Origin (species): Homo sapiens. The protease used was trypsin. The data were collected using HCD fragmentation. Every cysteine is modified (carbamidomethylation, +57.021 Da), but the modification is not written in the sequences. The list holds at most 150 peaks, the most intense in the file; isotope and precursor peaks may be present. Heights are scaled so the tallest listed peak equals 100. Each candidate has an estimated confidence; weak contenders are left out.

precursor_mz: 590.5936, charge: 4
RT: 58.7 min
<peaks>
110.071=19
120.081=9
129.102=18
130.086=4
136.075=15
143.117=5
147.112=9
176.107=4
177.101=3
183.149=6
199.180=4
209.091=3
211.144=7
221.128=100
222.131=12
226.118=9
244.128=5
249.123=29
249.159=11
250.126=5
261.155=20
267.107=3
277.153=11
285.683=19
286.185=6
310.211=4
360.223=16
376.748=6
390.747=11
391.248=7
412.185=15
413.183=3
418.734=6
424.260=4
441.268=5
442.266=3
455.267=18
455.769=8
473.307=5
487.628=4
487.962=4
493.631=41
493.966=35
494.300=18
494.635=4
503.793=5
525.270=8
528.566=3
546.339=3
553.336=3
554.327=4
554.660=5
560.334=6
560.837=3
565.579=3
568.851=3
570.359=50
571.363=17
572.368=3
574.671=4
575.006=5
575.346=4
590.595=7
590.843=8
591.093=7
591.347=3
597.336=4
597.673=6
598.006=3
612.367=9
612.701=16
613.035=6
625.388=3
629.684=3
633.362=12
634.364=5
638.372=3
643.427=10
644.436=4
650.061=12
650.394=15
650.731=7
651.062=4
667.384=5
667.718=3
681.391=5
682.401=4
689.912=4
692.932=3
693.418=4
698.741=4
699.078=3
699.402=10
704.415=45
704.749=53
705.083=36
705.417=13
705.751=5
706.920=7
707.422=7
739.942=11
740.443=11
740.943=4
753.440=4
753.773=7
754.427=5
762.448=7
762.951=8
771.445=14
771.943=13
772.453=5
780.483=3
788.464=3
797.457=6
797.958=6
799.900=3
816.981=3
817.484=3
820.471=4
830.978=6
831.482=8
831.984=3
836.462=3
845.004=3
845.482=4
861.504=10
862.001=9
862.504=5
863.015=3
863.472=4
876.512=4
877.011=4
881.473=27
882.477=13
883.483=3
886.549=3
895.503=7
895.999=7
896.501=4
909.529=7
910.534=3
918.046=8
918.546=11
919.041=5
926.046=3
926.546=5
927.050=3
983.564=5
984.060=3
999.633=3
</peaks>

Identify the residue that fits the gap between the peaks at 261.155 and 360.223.
A gap of 99.068 fits valine (V), residue mass 99.068.

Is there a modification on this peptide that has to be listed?
No modifications to list.

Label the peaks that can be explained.
221.128 → a2
704.749 → y17+++ 13C
570.359 → y5
704.415 → y17+++
493.631 → y12+++
705.083 → y17+++ 13C2
493.966 → y12+++ 13C
249.123 → b2
881.473 → b7
261.155 → y2
110.071 → immonium H
285.683 → y5++
129.102 → y1-H2O
494.300 → y12+++ 13C2
571.363 → y5 13C
360.223 → y3
612.701 → y15+++ 13C
136.075 → immonium Y
650.394 → y16+++ 13C
412.185 → b3
705.417 → y17+++ 13C3
882.477 → b7 13C
222.131 → a2 13C
650.061 → y16+++
249.159 → YL-CO internal
740.443 → y12++ 13C
277.153 → YL internal
918.546 → y15++ 13C
739.942 → y12++
861.504 → y14++
699.402 → y6
612.367 → y15+++
862.001 → y14++ 13C
147.112 → y1
120.081 → immonium F
525.270 → b4
590.843 → precursor++++ 13C
762.951 → b12++ 13C
831.482 → b13++ 13C
918.046 → y15++
753.773 → y18+++ 13C
650.731 → y16+++ 13C2
895.999 → b14++ 13C
909.529 → y15-NH3++
762.448 → b12++
895.503 → b14++
211.144 → PI internal
590.595 → precursor++++
591.093 → precursor++++ 13C2
183.149 → PI-CO internal
597.673 → b14+++ 13C
613.035 → y15+++ 13C2
797.958 → y13++ 13C
418.734 → y7++
286.185 → y5++ 13C
830.978 → b13++
797.457 → y13++
862.504 → y14++ 13C2
681.391 → y6-H2O
575.006 → y14+++ 13C
473.307 → y4
250.126 → b2 13C
244.128 → y2-NH3
919.041 → y15++ 13C2
667.384 → b16+++
554.660 → b13+++ 13C
130.086 → y1-NH3
896.501 → b14++ 13C2
494.635 → y12+++ 13C3
310.211 → PIV internal
575.346 → y14+++ 13C2
554.327 → b13+++
597.336 → b14+++
651.062 → y16+++ 13C3
574.671 → y14+++
740.943 → y12++ 13C2
753.440 → y18+++
836.462 → y7
667.718 → b16+++ 13C
883.483 → b7 13C2
267.107 → HE internal
572.368 → y5 13C2
629.684 → b15+++
528.566 → y17++++
831.984 → b13++ 13C2
598.006 → b14+++ 13C2
591.347 → precursor++++ 13C3
553.336 → y5-NH3

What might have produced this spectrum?
TFYLIKDIRFLLHEPIVNK
Confidence: near certain
Runners-up: none found